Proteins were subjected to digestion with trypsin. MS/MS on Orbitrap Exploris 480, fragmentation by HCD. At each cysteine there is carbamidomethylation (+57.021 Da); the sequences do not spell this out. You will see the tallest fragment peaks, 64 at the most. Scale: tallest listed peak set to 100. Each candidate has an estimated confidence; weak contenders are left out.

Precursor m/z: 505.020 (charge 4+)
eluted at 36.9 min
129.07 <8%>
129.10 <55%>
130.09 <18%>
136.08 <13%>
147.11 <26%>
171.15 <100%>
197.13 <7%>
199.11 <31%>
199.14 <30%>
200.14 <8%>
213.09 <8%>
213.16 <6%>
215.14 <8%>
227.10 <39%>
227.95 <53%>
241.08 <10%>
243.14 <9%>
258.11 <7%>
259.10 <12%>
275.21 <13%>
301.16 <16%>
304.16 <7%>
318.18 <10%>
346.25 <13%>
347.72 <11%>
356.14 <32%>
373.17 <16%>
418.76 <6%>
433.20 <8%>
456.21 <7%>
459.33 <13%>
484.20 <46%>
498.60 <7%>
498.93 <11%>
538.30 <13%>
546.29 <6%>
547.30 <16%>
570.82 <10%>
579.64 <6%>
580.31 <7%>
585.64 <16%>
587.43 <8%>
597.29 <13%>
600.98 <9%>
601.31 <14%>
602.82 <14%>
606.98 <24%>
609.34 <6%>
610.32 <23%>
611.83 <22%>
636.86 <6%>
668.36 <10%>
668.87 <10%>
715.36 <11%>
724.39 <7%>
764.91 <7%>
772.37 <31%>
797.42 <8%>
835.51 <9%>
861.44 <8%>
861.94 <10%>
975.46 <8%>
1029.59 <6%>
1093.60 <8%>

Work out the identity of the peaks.
171.15 a2, 129.10 y1-H2O, 484.20 int(PEEQ), 356.14 int(PEE), 199.14 b2, 147.11 y1, 606.98 y15+++, 611.83 y10++, 130.09 y1-NH3, 547.30 y9++, 602.82 y10-H2O++, 459.33 y4, 597.29 int(PEEQL), 275.21 y2, 538.30 y9-H2O++, 346.25 y3, 668.87 y11++ 13C, 668.36 y11++, 861.94 y14++ 13C, 835.51 y7, 861.44 y14++, 587.43 y5, 1093.60 y9

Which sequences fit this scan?
1) VVPEEQLEEETM[Oxidation]KIAKK | 0.99

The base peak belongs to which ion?
You are looking at a2 at m/z 171.15, which corresponds to the first 2 residues (VV), charge 1+, minus CO.

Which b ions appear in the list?
b2.

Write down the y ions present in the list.
y1, y2, y3, y4, y5, y7, y9, y10, y11, y14 and y15.

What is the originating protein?
Enoyl-CoA hydratase domain-containing protein 3, mitochondrial (Echdc3, A0AAX6PLG8, Heterocephalus glaber), residues 223 to 239; the same sequence is also encoded elsewhere (other genes: 1).